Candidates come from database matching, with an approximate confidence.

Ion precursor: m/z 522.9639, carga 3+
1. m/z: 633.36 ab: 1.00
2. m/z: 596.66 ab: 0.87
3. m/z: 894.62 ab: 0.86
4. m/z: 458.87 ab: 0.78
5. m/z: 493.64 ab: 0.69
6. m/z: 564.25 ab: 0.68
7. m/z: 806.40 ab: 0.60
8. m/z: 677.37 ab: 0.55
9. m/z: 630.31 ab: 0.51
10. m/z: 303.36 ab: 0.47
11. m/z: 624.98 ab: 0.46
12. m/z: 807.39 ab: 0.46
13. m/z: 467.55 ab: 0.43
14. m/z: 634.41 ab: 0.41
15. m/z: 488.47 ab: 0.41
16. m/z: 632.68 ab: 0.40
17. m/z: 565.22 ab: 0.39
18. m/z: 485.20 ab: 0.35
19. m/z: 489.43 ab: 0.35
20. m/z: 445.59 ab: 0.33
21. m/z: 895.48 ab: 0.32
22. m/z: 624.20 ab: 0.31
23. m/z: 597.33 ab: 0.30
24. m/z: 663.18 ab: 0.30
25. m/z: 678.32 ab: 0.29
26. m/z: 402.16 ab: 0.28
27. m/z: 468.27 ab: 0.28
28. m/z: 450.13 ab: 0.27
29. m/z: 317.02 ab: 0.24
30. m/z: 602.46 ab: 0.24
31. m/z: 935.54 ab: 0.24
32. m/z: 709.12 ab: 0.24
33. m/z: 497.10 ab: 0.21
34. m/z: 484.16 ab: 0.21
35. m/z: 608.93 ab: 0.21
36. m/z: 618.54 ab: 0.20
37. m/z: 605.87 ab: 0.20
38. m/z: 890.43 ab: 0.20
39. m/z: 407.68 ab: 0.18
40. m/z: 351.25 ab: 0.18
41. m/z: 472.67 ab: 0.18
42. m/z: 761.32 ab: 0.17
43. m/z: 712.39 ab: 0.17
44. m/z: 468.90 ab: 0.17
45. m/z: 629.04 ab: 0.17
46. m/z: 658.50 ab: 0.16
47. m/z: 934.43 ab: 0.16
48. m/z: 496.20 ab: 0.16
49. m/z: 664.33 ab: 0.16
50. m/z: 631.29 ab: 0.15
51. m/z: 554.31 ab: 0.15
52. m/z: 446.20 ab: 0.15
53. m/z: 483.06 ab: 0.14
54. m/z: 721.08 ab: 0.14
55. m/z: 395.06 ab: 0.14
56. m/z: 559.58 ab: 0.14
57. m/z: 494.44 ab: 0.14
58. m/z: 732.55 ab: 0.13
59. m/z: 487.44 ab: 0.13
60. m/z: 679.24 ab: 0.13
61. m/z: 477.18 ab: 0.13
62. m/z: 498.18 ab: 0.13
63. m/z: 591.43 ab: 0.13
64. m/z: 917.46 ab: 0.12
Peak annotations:
y3 +AEK(+4)	351.25
y4 +V	450.13
y5 +N	564.25
y6 +I	677.37
y7 +E	806.40
y8 +Q	934.43
y8++	467.55
b6	633.36
b7 +Q	761.32
b8 +E	890.43
b8++	445.59
b10++ +IN	559.58
b13++ or y13-H2O++	709.12
b6 M+1	634.41
y6 M+1	678.32
Hits:
  K(+4)GGSWIQEINVAEK(+4)	0.99
Monoisotopic mass: 1565.8653 Da
Mass error: +2.9 ppm
Backbone bonds with an ion: 6 of 13
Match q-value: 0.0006
Taxon: Homo sapiens
Observed mass: 1565.870 Da

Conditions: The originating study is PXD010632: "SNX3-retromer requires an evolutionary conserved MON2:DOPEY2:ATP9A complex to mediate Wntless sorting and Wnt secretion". Source species: Homo sapiens. Conditions of this sample: strain: RPE-1; material: cell lysate; extract: GFP nanotrap immunoprecipitation; silac channels: GFP (light), GFP-SNX3 (medium), GFP-SNX12 (heavy). Protease used: trypsin. How were the spectra acquired? On LTQ Orbitrap Velos, using CID. Fragment m/z values are accurate only to about 0.5.